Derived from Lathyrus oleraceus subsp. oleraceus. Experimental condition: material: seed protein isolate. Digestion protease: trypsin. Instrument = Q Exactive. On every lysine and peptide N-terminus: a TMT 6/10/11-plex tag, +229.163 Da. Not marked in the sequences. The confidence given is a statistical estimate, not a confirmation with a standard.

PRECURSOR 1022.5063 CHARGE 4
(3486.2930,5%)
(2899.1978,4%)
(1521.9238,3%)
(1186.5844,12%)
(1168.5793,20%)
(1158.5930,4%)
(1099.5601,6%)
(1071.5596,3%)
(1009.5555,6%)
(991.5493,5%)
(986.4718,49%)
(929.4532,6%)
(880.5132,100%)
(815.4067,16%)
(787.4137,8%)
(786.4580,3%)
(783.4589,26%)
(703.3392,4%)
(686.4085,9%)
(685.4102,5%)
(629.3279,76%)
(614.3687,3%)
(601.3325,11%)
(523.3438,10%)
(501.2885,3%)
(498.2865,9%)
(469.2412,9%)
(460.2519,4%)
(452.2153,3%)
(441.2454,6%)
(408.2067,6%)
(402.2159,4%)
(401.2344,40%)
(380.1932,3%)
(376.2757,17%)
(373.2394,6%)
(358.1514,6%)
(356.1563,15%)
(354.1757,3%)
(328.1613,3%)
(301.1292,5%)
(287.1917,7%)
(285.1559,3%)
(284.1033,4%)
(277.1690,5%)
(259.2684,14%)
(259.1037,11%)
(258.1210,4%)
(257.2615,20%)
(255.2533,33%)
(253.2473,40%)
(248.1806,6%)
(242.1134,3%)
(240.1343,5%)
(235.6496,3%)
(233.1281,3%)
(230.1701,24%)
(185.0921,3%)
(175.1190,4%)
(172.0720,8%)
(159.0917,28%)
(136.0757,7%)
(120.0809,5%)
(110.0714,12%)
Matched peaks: 376.2757 (y1) | 523.3438 (y2) | 686.4085 (y3) | 783.4589 (y4) | 880.5132 (y5) | 1009.5555 (y6) | 287.1917 (b1) | 401.2344 (b2) | 498.2865 (b3) | 629.3279 (b4) | 815.4067 (b5) | 929.4532 (b6) | 986.4718 (b7) | 1099.5601 (b8) | 1186.5844 (b9) | 991.5493 (y6-H2O) | 1168.5793 (b9-H2O) | 373.2394 (a2) | 601.3325 (a4) | 787.4137 (a5) | 1071.5596 (a8) | 1158.5930 (a9) | 172.0720 (internal-NG) | 185.0921 (internal-PS) | 242.1134 (internal-PSG) | 259.1037 (internal-SGN) | 285.1559 (internal-NGL) | 301.1292 (internal-WN) | 356.1563 (internal-PSGN) | 358.1514 (internal-WNG) | 380.1932 (internal-IHE) | 469.2412 (internal-PSGNL) | 110.0714 (H immonium) | 120.0809 (F immonium) | 136.0757 (Y immonium) | 159.0917 (W immonium) | 230.1701 (cleaved tag)
First choice: GNPMWNGLSVPSGNLYAWDSTSTYIHEPPYFK (very likely)
Modified residues: only the fixed ones; Formula: C184[13C]8H274N42[15N]2O53S; Mass error: -1.6 ppm; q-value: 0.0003; Protein's organism: Pisum sativum